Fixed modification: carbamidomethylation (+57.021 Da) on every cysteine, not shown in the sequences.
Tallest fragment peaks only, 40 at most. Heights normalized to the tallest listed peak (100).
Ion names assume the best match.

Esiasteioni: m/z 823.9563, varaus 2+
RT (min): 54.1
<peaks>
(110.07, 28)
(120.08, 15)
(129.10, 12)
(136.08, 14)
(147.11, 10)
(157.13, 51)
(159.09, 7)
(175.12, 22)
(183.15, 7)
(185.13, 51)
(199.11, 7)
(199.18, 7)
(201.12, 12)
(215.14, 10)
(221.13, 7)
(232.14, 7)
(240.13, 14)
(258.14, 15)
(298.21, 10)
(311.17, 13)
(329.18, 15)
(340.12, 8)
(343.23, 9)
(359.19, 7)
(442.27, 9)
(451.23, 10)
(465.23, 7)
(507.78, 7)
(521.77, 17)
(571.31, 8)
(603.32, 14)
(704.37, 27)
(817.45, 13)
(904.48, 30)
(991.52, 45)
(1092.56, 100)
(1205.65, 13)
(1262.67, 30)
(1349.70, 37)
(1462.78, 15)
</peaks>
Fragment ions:
m/z 175.12: y1 +R
m/z 232.14: y2 +G
m/z 603.32: y6
m/z 704.37: y7 +T
m/z 817.45: y8 +L
m/z 904.48: y9 +S
m/z 991.52: y10 +S
m/z 1092.56: y11 +T
m/z 1205.65: y12 +I
m/z 1262.67: y13 +G
m/z 1349.70: y14 +S
m/z 1462.78: y15 +L
m/z 185.13: b2 +AI
m/z 298.21: b3 +L
m/z 442.27: b5 +SG
m/z 157.13: a2
m/z 201.12: int. LS
m/z 215.14: int. IT
m/z 240.13: int. LSG-H2O
m/z 258.14: int. LSG
m/z 359.19: int. SGIT
Leading candidate: AILSGITSSLTGNSLGR
Probability: 99%
Mods: none
Formula: C69H123N21O25
Monoisotopic mass: 1645.8999 Da
Precursor error: -1.1 ppm
Intensity explained: 72%
Cleavages seen: 12 of 16
Species: Homo sapiens
Measured neutral mass: 1645.898 Da
Order taken from the database: A1-I2, G12-L15

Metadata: The sample was taken from Homo sapiens. Conditions of this sample: clinical group: histologically normal; time: adult; material: kidney; extract: SDS-PAGE gel protein fractionation; method: gel fractionation, LTQ Orbitrap Velos; fraction: 04. Method used for fragmentation: HCD.